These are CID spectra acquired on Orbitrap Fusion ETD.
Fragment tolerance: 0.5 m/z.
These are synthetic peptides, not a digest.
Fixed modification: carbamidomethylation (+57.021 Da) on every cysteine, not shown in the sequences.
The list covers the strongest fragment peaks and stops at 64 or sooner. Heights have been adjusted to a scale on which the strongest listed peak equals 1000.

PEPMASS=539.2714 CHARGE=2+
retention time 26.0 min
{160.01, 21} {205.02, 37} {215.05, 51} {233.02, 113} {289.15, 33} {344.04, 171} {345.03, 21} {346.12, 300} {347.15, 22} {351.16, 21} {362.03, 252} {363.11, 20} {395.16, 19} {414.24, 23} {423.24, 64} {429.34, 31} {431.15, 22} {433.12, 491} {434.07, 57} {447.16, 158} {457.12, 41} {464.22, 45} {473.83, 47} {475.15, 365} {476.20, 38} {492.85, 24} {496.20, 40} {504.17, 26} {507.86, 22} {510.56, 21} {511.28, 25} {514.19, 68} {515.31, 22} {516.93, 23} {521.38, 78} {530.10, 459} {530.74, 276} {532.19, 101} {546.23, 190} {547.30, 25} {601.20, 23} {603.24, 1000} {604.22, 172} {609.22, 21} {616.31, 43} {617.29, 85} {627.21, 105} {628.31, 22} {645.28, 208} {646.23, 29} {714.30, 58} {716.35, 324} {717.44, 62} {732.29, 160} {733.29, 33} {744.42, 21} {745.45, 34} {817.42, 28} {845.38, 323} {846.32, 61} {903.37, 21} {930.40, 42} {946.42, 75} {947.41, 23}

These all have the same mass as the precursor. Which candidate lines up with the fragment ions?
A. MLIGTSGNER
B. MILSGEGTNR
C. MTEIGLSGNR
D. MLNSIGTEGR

Best fit: C
Count of matched b and y ions: 5 for A, 5 for B, 17 for C and 6 for D.

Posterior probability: 0.99
Fragment annotation: {"603.24": "y_6", "433.12": "y_4", "530.10": "precursor-18^2+", "475.15": "b_4", "716.35": "y_7", "845.38": "y_8", "346.12": "y_3", "362.03": "b_3", "645.28": "b_6", "546.23": "y_5", "604.22": "y_6 13C", "344.04": "b_3-18", "732.29": "b_7", "447.16": "a_4", "233.02": "b_2", "627.21": "b_6-18", "532.19": "b_5", "617.29": "a_6", "946.42": "y_9", "514.19": "b_5-18", "423.24": "y_8^2+", "717.44": "y_7 13C", "846.32": "y_8 13C", "714.30": "b_7-18", "434.07": "y_4 13C", "215.05": "b_2-18", "457.12": "b_4-18", "476.20": "b_4 13C", "205.02": "a_2", "733.29": "b_7 13C", "289.15": "y_2", "646.23": "b_6 13C", "504.17": "a_5", "547.30": "y_5 13C", "947.41": "y_9 13C", "515.31": "b_5-18 13C", "628.31": "b_6-18 13C", "903.37": "b_9", "363.11": "b_3 13C"}